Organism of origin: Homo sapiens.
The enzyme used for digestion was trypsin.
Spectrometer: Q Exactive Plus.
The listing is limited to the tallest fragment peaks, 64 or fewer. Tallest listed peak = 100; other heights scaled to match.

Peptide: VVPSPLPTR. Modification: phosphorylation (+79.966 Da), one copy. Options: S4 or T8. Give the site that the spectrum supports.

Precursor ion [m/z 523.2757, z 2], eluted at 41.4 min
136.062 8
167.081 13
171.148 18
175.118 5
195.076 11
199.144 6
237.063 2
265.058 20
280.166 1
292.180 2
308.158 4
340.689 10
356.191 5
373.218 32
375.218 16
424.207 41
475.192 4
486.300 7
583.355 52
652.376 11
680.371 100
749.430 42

A modification at S4 accounts for y3 at 373.218, y4 at 486.300 and y5 at 583.355, whereas one at T8 does not. VVPS[Phospho]PLPTR, with S4 as the site.

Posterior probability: 99%
Fragment annotation:
m/z 175.118: y1
m/z 373.218: y3
m/z 486.300: y4
m/z 583.355: y5
m/z 292.180: y5^2
m/z 424.207: y7^2
m/z 199.144: b2
m/z 356.191: y3-NH3
m/z 652.376: y6-H3PO4
m/z 749.430: y7-H3PO4
m/z 375.218: y7-H3PO4^2
m/z 171.148: a2
m/z 237.063: int PS[Phospho]-CO
m/z 265.058: int PS[Phospho]
m/z 475.192: int PS[Phospho]PL